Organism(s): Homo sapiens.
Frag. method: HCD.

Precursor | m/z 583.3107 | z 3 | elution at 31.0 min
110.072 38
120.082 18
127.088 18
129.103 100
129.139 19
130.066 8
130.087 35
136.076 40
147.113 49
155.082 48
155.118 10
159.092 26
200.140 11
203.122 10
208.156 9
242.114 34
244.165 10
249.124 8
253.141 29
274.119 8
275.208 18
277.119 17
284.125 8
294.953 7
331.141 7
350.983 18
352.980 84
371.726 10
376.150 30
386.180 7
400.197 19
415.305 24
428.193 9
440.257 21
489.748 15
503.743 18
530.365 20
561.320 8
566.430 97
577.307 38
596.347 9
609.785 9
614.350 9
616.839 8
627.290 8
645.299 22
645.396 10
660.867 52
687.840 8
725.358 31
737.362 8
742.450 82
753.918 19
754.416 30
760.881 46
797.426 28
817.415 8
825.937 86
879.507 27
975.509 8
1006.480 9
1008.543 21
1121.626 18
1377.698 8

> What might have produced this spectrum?
PGSWAQLEHPDALAKK
Probability correct: 99%

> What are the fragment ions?
110.072 [H immonium], 127.088 [a2+], 129.103 [y1-H2O+], 130.087 [y1-NH3+], 147.113 [y1+], 155.082 [b2+], 159.092 [W immonium], 200.140 [AK internal], 242.114 [b3+], 274.119 [SW internal], 275.208 [y2+], 284.125 [PDA internal], 331.141 [GSW internal], 371.726 [y7++], 386.180 [WAQ internal], 400.197 [a4+], 428.193 [b4+], 440.257 [y8++], 503.743 [b9++], 530.365 [y5+], 561.320 [y10++], 577.307 [precursor-H2O+++], 609.785 [b11++], 616.839 [y11-NH3++], 627.290 [b6+], 645.299 [b12++], 645.396 [y6+], 660.867 [y12++], 737.362 [b14++], 742.450 [y7+], 753.918 [y13++], 754.416 [y13++ isotope], 797.426 [y14++], 817.415 [y15-NH3++], 825.937 [y15++], 879.507 [y8+], 1006.480 [b9+], 1008.543 [y9+], 1121.626 [y10+]

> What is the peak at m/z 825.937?
The signal at m/z 825.937 is annotated y15++: the last 15 residues (GSWAQLEHPDALAKK), charge 2+.

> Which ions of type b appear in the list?
b2, b3, b4, b6, b9, b11, b12 and b14.

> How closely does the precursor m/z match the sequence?
The computed m/z is 583.3090; the error is therefore +2.8 ppm.